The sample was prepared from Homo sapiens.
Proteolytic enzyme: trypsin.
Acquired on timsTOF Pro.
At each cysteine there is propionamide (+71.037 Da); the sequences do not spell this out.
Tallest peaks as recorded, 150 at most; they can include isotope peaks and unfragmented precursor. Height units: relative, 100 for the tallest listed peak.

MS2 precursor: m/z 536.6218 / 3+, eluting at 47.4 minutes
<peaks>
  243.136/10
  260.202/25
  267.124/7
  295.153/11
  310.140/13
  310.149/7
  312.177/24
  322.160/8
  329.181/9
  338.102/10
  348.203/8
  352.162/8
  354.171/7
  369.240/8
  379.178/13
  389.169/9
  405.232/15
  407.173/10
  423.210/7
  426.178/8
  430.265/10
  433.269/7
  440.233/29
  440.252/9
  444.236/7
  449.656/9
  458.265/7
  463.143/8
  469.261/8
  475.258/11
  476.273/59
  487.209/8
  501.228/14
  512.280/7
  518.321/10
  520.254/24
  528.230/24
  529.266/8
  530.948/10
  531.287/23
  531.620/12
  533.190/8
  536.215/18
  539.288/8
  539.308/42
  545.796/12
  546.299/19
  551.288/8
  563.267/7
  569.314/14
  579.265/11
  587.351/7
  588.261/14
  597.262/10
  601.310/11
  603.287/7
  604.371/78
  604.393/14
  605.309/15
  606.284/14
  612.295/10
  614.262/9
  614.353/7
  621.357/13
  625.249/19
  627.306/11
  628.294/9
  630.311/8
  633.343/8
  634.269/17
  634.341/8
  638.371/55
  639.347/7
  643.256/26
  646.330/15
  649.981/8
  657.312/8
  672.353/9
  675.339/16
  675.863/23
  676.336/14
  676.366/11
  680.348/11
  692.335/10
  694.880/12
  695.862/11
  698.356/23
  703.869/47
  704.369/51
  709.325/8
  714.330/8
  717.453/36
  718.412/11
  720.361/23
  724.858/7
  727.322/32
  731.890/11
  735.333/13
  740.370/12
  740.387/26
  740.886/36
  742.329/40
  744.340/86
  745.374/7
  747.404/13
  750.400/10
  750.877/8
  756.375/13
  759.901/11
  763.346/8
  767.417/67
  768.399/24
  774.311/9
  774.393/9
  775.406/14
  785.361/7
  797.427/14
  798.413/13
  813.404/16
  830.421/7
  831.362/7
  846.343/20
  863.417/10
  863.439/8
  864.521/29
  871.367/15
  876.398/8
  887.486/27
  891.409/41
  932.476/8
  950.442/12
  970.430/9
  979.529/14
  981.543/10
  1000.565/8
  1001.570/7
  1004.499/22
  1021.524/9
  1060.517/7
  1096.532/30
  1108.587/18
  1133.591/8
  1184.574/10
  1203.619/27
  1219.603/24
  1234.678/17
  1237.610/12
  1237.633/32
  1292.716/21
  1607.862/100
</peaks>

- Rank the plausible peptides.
  1. KELEEDFIKSELK, probability 0.99

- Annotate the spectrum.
  y2 (260.202) | y4 (476.273) | y5 (604.371) | y6 (717.453) | y7 (864.521) | y8 (979.529) | y9 (1108.587) | y10 (1237.633) | y11^2+ (675.863) | y12^2+ (740.387) | b6 (744.340) | b7 (891.409) | b8 (1004.499) | b10 (1219.603) | y4-H2O (458.265) | y5-NH3 (587.351) | y9-H2O^2+ (545.796) | b5-NH3 (612.295) | b6-NH3 (727.322) | b10-H2O^2+ (601.310) | a7 (863.417) | p-NH3^3+ (530.948) | p (1607.862) | y11^2+ isotope (676.366) | y12^2+ isotope (740.886)

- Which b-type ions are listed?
  b6, b7, b8 and b10.